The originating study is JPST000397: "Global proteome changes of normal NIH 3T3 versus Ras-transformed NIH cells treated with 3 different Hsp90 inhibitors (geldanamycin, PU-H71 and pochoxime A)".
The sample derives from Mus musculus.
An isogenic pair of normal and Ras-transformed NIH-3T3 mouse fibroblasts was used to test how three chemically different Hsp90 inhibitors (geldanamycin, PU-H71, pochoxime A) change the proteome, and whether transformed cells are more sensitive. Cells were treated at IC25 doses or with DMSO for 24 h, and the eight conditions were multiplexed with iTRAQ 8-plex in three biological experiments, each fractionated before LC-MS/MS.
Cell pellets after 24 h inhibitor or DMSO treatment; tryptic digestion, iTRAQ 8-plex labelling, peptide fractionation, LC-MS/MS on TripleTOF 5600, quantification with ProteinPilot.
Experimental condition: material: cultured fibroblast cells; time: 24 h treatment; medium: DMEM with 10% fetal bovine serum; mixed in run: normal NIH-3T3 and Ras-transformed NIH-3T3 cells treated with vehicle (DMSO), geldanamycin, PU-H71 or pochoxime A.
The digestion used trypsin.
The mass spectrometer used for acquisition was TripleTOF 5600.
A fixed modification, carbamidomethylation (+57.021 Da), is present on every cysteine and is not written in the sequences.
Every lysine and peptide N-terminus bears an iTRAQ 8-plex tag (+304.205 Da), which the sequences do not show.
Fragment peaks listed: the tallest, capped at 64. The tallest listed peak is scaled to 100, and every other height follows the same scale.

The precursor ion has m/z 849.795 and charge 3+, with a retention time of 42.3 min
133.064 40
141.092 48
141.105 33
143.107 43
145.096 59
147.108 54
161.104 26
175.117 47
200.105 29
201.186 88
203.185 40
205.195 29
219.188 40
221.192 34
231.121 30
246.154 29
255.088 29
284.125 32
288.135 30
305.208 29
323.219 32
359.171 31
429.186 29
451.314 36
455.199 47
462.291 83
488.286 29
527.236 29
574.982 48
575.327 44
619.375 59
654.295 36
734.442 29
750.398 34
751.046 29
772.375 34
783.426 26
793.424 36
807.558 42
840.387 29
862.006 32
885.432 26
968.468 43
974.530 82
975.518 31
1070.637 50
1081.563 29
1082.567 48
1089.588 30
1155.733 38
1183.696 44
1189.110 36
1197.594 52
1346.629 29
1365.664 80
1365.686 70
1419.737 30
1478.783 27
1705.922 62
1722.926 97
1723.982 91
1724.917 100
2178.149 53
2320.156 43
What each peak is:
175.117	y1
462.291	b3(2+)
840.387	y7
968.468	y8
1070.637	b4
1081.563	y9
1346.629	y12-H2O
Best candidate: AKDFLPADIQTQFAMSR
Confidence: 90%
PTMs: only the fixed ones; Chemical formula: C100[13C]14H183N29[15N]2O32S; Bonds covered: 6 of 16; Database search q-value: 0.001; Precursor neutral mass: 2546.363 Da